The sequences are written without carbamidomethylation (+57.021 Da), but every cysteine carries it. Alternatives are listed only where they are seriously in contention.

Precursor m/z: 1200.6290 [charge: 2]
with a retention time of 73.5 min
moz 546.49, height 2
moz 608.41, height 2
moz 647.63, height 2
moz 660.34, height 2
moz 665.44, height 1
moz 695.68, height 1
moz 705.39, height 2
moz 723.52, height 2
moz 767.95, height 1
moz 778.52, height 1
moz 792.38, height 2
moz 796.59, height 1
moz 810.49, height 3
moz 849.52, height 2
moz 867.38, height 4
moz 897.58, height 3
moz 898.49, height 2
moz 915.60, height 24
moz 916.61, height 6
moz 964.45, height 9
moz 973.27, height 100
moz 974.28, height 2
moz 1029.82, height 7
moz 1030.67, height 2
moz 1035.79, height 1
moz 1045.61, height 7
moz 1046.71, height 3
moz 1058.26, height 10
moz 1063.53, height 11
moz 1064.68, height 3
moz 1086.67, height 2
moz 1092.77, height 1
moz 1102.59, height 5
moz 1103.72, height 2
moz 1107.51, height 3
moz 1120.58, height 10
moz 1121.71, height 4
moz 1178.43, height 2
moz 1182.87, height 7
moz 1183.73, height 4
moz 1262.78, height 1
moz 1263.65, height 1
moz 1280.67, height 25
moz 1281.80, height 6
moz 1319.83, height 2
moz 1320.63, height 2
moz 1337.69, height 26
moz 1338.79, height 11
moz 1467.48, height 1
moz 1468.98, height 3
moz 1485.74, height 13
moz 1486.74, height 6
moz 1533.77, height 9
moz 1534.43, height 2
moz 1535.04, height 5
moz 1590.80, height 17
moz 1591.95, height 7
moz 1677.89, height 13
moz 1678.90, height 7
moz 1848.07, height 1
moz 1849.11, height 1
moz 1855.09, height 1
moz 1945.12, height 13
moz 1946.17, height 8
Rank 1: GEVGLPGLSGPVGPPGNPGTNGLTGAK
Est. probability: 0.99
Also possible: none
Formula: C104H170N30O35 | Backbone bonds with an ion: 13 of 26 | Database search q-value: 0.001 | Source protein: Collagen alpha-2(I) chain (Col1a2, Q01149) | Position in protein: 289-315 | Taxon: Mus musculus
Marked peaks:
* 660.34 = y7
* 1086.67 = y12
* 1280.67 = y14
* 1337.69 = y15
* 1533.77 = y17
* 1590.80 = y18
* 1677.89 = y19
* 1945.12 = y22
* 973.27 = y22^2+
* 1029.82 = y23^2+
* 1058.26 = y24^2+
* 1107.51 = y25^2+
* 723.52 = b8
* 810.49 = b9
* 867.38 = b10
* 964.45 = b11
* 1063.53 = b12
* 1120.58 = b13
* 1485.74 = b17
* 897.58 = y10-18
* 1320.63 = y15-17
* 705.39 = b8-18
* 792.38 = b9-18
* 1045.61 = b12-18
* 1102.59 = b13-18
* 915.60 = y10 or y21-18^2+
* 1046.71 = b12-18 iso1
* 1064.68 = b12 iso1
* 1103.72 = b13-18 iso1
* 1121.71 = b13 iso1
* 1281.80 = y14 iso1
* 1338.79 = y15 iso1
* 1486.74 = b17 iso1
* 1591.95 = y18 iso1
* 1678.90 = y19 iso1
* 1946.17 = y22 iso1

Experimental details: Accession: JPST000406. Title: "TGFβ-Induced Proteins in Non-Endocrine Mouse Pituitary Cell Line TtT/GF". Sample: Mus musculus. Sample details: strain: TtT/GF; material: cultured cells; silac mix: vehicle (light) and SB431542 TGFβ receptor I inhibitor (heavy); fraction: fraction 20. Enzyme: trypsin. MS used: LTQ Orbitrap. MS2 resolution: low (0.5 m/z tolerance).